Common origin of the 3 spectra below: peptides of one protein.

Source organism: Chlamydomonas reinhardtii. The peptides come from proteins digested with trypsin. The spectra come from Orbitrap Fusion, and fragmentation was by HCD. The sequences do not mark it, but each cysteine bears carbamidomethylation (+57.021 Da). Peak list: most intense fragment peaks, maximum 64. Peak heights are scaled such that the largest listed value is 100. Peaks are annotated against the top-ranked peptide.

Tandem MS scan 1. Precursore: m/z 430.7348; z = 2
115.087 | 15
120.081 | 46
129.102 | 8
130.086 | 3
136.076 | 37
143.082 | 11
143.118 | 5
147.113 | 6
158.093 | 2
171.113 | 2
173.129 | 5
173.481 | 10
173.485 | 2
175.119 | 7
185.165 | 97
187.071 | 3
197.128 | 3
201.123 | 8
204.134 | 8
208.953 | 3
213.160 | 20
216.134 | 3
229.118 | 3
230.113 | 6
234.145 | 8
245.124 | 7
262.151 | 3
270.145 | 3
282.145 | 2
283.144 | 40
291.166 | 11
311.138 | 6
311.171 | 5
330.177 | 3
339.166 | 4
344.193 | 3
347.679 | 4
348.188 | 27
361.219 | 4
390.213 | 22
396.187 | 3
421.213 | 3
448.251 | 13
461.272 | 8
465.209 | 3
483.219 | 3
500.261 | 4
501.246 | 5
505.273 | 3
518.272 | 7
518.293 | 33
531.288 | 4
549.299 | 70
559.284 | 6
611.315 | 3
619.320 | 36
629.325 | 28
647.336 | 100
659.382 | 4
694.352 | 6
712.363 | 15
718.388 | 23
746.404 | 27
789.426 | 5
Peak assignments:
mz,ion
147.113,y1
204.134,y2
390.213,y3
518.272,y4
619.320,y5
718.388,y6
789.426,y7
143.082,b2
129.102,y1-H2O
130.086,y1-NH3
500.261,y4-H2O
501.246,y4-NH3
115.087,a2
Match: AAVTQWGK (confidence 99%)
Apparently also in the isolation window: LVEGLGGSK/2 at m/z 430.25, with b2 213.160, y2 234.145, y3 291.166, y4 348.188, y5 461.272, y6 518.293, y7 647.336, y8 746.404

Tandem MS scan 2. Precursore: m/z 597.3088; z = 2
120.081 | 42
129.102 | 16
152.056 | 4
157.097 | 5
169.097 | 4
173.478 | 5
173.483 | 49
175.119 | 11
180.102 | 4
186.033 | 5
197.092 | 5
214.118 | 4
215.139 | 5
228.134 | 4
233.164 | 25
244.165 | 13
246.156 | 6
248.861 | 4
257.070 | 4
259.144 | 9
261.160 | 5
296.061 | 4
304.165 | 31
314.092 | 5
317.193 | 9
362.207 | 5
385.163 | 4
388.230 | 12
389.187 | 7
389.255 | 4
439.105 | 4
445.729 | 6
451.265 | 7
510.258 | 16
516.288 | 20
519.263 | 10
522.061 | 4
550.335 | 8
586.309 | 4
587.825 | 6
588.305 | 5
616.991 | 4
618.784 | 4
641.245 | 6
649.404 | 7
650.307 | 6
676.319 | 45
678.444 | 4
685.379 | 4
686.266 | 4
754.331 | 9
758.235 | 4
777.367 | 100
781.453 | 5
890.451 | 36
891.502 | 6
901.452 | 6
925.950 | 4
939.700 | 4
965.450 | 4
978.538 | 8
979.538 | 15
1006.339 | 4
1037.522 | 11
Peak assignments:
mz,ion
175.119,y1
246.156,y2
317.193,y3
388.230,y4
516.288,y5
676.319,y6
777.367,y7
389.187,y7²⁺
890.451,y8
445.729,y8²⁺
1037.522,y9
519.263,y9²⁺
157.097,b2
304.165,b3
510.258,y9-H2O²⁺
129.102,a2
588.305,precursor-H2O²⁺
214.118,int. AAA
215.139,int. LT
233.164,int. FL-CO
261.160,int. FL
362.207,int. FLT
120.081,imm. F
Match: GVFLTCQAAAR (confidence 99%)

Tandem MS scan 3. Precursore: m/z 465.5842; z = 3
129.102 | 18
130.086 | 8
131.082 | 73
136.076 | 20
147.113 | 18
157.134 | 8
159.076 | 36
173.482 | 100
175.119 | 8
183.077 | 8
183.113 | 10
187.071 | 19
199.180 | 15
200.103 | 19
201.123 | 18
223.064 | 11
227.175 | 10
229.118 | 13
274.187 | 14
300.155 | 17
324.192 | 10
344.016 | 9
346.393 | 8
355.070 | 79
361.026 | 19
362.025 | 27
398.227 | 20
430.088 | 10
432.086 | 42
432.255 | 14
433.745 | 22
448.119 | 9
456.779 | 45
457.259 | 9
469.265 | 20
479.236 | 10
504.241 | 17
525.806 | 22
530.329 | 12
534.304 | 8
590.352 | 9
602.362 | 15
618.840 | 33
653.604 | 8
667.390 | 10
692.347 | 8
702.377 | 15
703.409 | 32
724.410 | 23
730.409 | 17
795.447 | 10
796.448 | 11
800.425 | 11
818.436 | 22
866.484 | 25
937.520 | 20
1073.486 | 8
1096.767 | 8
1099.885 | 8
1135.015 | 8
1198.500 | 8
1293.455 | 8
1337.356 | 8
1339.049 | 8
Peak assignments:
mz,ion
147.113,y1
530.329,y6
667.390,y7
724.410,y8
795.447,y9
398.227,y9²⁺
866.484,y10
433.745,y10²⁺
937.520,y11
469.265,y11²⁺
525.806,y12²⁺
618.840,y14²⁺
159.076,b2
129.102,y1-H2O
130.086,y1-NH3
131.082,a2
200.103,int. AAG
300.155,int. GEL
Match: SAGELAAAGHAAAAVK (confidence 99%)

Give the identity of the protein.
Ketoreductase domain-containing protein (CHLRE_07g315750v5, A8I6B9).

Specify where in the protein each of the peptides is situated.
SAGELAAAGHAAAAVK (52-67), AAVTQWGK (82-89), GVFLTCQAAAR (123-133).

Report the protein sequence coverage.
Covered residues: 35/267 (13%).